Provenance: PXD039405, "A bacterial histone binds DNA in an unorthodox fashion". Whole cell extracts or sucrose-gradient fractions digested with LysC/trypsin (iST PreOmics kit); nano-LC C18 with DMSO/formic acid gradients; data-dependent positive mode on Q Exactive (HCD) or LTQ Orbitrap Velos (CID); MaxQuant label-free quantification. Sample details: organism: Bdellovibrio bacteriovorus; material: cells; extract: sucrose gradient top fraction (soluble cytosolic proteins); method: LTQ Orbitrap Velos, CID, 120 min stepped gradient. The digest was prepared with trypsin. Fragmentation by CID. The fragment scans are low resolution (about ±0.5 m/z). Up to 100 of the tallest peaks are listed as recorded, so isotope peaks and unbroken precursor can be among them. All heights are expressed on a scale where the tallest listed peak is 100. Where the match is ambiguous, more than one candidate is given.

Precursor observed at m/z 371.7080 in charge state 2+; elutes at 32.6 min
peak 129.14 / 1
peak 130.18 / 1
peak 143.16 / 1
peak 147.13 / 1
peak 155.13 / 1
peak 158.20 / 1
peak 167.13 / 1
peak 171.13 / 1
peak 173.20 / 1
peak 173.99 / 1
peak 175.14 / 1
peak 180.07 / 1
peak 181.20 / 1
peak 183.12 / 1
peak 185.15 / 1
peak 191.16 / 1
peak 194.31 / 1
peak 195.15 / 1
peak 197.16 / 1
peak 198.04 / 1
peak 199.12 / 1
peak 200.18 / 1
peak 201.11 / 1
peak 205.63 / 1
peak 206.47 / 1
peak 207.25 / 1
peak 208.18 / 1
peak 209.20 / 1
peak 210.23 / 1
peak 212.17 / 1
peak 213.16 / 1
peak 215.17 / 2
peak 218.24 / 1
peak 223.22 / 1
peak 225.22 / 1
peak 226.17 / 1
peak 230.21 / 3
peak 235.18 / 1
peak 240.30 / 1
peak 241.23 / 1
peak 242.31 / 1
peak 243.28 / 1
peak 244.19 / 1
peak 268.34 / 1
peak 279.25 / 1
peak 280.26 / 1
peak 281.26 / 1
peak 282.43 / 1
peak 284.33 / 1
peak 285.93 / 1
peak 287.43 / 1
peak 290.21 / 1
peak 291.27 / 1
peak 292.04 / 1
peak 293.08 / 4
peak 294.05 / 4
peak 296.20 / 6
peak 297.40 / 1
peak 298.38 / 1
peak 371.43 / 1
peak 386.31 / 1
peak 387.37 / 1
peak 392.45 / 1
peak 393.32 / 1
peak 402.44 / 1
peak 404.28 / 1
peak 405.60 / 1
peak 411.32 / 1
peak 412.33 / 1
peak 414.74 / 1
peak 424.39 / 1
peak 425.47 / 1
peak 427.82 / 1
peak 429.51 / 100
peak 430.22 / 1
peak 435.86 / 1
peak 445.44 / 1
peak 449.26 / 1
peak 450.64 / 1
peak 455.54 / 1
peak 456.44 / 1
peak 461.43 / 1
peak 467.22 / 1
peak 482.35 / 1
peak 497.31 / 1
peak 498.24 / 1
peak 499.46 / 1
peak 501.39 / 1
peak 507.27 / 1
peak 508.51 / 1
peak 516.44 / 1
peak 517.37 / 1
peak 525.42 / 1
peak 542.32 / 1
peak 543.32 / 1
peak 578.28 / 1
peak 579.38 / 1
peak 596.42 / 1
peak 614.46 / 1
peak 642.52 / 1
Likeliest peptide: EALPNAK (prob. 99%)
PTMs: none; Elemental formula: C32H55N9O11; Theoretical neutral mass: 741.4021 Da; Precursor mass error: -0.9 ppm; Intensity explained: 76%; Cleavages seen: 1 of 6; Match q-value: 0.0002; Protein match: Large ribosomal subunit protein uL14 (rplN, Q6MJ24); Residues the ladder does not order: E1-L3, P4-K7
Ions assigned: 429.51 = y4+ | 296.20 = b3-H2O+